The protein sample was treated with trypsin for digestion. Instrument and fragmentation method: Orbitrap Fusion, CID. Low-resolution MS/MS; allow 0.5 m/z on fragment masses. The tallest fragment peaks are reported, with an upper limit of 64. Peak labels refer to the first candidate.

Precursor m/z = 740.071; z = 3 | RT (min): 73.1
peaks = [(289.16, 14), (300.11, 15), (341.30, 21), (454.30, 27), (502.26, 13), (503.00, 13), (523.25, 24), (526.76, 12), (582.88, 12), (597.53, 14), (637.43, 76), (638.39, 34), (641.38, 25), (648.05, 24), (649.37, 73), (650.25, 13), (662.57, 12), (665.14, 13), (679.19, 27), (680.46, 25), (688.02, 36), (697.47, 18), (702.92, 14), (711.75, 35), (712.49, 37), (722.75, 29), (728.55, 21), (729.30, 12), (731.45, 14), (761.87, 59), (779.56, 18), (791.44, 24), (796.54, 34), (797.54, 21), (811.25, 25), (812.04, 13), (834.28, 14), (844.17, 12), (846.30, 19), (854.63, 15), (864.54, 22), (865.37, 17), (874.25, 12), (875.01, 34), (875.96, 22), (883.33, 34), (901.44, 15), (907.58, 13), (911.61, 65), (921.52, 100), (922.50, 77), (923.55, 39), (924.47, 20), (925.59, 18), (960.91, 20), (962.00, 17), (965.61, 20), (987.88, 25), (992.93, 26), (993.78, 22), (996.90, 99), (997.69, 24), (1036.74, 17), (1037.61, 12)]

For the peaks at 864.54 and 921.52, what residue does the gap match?
Peak-to-peak difference 56.98; matches glycine (G), residue mass 57.02.

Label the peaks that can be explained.
289.16: y_3 +AAK; 523.25: y_5 +YA; 637.43: y_6 +N; 864.54: y_8 +QV; 921.52: y_9 +G; 648.05: y_13++; 711.75: y_15++ +GA; 761.87: y_16++ +V; 811.25: y_17++ +V; 854.63: y_18++ +S; 883.33: y_19++ +G; 996.90: y_21++ +NI; 341.30: b_3 +IIN; 454.30: b_4 +I; 697.47: b_7 +GSV; 796.54: b_8 +V; 649.37: b_14++; 791.44: b_17++ +GQV; 965.61: b_20++ +NYA; 1036.74: b_22++ +AA; 680.46: b_7-NH3; 907.58: b_10-NH3; 638.39: y_6 isotope; 797.54: b_8 isotope

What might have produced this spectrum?
1. IINIGSVVGAMGNAGQVNYAAAK [0.99]

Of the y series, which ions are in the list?
y3, y5, y6, y8, y9, y13, y15, y16, y17, y18, y19 and y21.

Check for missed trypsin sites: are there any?
The peptide contains none.

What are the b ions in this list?
b3, b4, b7, b8, b14, b17, b20 and b22.